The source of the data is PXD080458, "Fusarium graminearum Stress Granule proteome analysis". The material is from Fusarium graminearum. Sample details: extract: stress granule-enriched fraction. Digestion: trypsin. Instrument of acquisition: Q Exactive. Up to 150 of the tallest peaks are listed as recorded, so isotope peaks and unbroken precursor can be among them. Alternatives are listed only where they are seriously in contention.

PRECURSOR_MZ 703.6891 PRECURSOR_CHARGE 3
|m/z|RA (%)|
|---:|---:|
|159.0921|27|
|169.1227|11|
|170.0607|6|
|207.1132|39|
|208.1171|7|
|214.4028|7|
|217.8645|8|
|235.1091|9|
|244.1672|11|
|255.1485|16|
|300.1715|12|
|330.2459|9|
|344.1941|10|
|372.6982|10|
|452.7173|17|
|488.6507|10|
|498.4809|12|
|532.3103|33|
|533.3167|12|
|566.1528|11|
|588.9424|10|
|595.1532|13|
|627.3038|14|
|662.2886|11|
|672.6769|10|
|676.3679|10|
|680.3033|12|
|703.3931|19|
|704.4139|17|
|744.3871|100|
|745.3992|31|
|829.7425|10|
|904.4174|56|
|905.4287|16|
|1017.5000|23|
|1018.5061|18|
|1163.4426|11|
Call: SFMTNVIWLIC[+57.0215]PDGLQSK, probability 90%
PTMs: carbamidomethylation on C11
Theoretical neutral mass: 2108.0435 Da
Precursor error: +0.9 ppm
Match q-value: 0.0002
Fragment ions:
  532.3103 y5
  744.3871 y7
  372.6982 y7++
  904.4174 y8
  452.7173 y8++
  1017.5000 y9
  235.1091 b2
  680.3033 b6
  344.1941 y3-H2O
  662.2886 b6-H2O
  207.1132 a2
  300.1715 internal IW
  159.0921 Imm-W
  208.1171 a2 isotope
  533.3167 y5 isotope
  905.4287 y8 isotope
  1018.5061 y9 isotope